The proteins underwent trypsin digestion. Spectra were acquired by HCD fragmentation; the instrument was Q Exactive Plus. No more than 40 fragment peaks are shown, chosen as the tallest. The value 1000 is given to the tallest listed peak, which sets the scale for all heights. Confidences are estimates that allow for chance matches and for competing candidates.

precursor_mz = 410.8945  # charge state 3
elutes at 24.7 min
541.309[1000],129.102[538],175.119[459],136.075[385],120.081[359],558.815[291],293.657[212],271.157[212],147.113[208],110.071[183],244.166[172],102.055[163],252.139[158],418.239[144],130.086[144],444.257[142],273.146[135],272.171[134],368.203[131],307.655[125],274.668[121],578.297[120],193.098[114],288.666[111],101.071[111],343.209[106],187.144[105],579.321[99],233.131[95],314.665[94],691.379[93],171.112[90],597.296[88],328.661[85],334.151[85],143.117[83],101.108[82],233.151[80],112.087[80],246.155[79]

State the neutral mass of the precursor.
1229.662 Da; that is (m/z − 1.00728) times 3.

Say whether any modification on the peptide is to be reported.
Nope.

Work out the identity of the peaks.
175.119 (y1); 272.171 (y2); 343.209 (y3); 444.257 (y4); 541.309 (y5); 271.157 (y5^2); 558.815 (y10^2); 368.203 (b3); 233.131 (b4^2); 273.146 (b5-NH3^2); 101.071 (immonium Q); 112.087 (immonium R-NH3)

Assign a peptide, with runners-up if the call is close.
NPRPPQPTAPR, 99%

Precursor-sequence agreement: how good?
The m/z calculates to 410.8949, so the error is -1.0 ppm.

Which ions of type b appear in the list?
b3 and b4.